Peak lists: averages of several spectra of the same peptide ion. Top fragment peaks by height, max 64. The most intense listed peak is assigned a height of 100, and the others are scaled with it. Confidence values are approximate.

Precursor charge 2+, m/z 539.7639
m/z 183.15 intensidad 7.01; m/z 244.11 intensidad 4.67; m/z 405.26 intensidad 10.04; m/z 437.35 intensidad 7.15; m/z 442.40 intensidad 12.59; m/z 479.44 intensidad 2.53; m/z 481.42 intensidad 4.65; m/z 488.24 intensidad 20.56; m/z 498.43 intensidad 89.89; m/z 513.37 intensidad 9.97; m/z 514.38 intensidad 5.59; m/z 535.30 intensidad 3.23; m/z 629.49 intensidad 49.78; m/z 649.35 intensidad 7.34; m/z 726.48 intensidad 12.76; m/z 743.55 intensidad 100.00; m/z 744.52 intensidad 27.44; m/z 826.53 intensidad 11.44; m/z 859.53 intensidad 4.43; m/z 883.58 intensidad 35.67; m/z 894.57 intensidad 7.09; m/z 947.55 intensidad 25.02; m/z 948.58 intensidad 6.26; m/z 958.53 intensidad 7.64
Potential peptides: {"MGM[Oxidation]NMIPLR": "low, 60%", "M[Oxidation]GMNMIPLR": "very low, 35%"}
Fragment assignments (first sequence):
y4-NH3	481.42
y4	498.43
y5	629.49
y6-NH3	726.48
y6	743.55
y6 isotope	744.52
y8	947.55
y8 isotope	948.58

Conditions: In terms of species, the sample is from Zea mays. Fragmentation = HCD. Fragment masses are of low resolution, good to about 0.5 m/z.